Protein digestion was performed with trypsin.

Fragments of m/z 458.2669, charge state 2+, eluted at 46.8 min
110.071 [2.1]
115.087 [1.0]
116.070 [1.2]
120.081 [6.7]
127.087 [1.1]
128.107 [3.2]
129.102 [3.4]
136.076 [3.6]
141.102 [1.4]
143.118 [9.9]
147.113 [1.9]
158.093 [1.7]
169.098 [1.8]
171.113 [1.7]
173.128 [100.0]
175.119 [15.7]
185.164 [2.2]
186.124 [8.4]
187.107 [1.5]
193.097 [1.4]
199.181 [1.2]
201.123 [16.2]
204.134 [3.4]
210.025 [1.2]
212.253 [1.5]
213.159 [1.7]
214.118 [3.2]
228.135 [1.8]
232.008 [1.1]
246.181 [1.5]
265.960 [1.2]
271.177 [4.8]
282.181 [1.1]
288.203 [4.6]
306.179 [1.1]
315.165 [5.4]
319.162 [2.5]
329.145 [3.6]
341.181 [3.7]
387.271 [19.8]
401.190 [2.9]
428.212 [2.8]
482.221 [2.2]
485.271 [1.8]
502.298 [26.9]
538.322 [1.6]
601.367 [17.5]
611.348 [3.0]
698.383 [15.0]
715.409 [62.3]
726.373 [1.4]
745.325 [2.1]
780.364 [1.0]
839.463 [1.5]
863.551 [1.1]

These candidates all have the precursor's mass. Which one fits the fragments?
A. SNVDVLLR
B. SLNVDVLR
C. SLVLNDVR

Selected: B, SLNVDVLR. Matched b and y ion counts: 2 for A, 8 for B and 3 for C.

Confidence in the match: very high
Ion assignments:
158.093 y1-NH3
173.128 a2
175.119 y1
185.164 int VL-CO
186.124 int NV-CO
201.123 b2
213.159 int VL
214.118 int NV
228.135 int LN
271.177 y2-NH3
288.203 y2
315.165 b3
329.145 int NVD
387.271 y3
428.212 int NVDV
485.271 y4-NH3
502.298 y4
601.367 y5
698.383 y6-NH3
715.409 y6